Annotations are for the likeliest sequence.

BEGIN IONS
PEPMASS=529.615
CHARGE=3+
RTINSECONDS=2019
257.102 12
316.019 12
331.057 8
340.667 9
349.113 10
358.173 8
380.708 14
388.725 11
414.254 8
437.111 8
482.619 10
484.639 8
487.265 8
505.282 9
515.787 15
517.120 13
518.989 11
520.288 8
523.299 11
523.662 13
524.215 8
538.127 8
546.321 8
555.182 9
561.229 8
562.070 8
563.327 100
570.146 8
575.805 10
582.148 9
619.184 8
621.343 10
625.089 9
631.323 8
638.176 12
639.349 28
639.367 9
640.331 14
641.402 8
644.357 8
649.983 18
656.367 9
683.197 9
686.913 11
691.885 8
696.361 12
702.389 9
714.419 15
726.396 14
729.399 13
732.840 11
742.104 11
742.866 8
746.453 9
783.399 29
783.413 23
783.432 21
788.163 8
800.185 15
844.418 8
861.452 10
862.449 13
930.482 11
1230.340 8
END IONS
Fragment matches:
y5	563.327
b6-H2O	639.349
b6-NH3	640.331
y11 2+	644.357
y12-H2O 2+	691.885
b13-H2O 2+	702.389
y6	726.396
y13 2+	729.399
y7	783.413
b8-NH3	844.418
b8	861.452
y8	930.482
Putative IDs: {"EGIKQTFGYGARLF": "strong, 90%"}
Mods: none
Chemical formula: C74H111N19O20
Bonds covered: 6 of 13
Protein's organism: Mus musculus

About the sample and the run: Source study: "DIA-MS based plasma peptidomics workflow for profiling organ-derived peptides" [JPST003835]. Sample source (organism): Mus musculus. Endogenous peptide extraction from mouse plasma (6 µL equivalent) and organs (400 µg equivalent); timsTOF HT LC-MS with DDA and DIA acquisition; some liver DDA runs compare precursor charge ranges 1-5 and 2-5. The sample: material: liver; extract: endogenous peptide extract. The peptides were not produced by a protease digestion step. For these measurements the instrument was timsTOF HT.